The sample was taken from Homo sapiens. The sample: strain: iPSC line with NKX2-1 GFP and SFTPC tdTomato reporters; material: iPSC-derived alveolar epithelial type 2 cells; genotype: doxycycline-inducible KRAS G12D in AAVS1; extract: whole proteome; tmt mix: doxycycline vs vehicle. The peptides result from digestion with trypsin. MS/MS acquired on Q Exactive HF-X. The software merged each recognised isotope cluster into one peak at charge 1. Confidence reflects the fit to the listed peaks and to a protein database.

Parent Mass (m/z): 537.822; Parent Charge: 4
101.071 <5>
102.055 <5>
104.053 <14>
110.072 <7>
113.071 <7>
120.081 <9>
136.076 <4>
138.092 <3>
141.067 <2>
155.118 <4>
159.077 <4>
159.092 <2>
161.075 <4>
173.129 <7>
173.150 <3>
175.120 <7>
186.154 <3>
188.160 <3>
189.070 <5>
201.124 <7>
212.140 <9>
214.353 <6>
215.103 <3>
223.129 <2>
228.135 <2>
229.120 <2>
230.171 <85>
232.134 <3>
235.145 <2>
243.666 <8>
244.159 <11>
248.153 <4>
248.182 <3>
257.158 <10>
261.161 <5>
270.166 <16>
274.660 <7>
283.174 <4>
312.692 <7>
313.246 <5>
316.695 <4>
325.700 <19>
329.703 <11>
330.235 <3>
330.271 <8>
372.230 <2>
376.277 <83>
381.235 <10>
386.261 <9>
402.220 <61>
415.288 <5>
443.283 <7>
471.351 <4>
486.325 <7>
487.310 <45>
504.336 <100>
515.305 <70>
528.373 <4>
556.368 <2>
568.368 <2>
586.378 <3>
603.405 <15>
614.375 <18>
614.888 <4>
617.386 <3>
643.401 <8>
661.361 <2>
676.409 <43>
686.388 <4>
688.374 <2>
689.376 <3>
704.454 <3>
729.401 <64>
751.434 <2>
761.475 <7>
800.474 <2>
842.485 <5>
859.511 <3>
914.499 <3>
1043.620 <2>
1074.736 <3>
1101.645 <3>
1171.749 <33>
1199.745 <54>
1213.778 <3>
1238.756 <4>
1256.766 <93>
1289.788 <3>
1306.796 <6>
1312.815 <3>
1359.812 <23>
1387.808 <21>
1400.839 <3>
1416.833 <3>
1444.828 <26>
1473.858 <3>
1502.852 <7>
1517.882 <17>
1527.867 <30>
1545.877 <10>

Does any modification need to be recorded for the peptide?
Yes, the peptide carries a TMT 6/10/11-plex tag on the N-terminus, a TMT 6/10/11-plex tag on K7 and a TMT 6/10/11-plex tag on K14.

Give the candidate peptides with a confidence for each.
(tmt)-GDIVDIK(tmt)GMGTVQK(tmt), almost certain

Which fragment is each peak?
504.336 is y2, 1256.766 is b8, 230.171 is whole tag, 376.277 is y1, 515.305 is b3, 729.401 is b5, 402.220 is b2, 1199.745 is b7, 487.310 is a3, 1171.749 is a7, 1527.867 is b11-H2O, 1444.828 is b10, 1359.812 is a9, 1387.808 is b9, 614.375 is b4, 1517.882 is y10-NH3, 603.405 is y3, 104.053 is Imm-M, 244.159 is y2-NH3++, 1545.877 is b11, 643.401 is internal DIK(tmt)G, 173.129 is internal TV-CO, 201.124 is internal TV, 761.475 is y5, 486.325 is y2-H2O, 1306.796 is y8, 415.288 is internal K(tmt)G, 189.070 is internal GM, 842.485 is b6, 101.071 is Imm-Q, 528.373 is internal IK(tmt)G, 161.075 is internal GM-CO, 1238.756 is b8-H2O, 471.351 is internal IK(tmt), 159.077 is internal GT, 215.103 is internal VD, 586.378 is y3-NH3, 1416.833 is a10, 704.454 is y4, 141.067 is internal GT-H2O, 229.120 is internal DI, 228.135 is internal VQ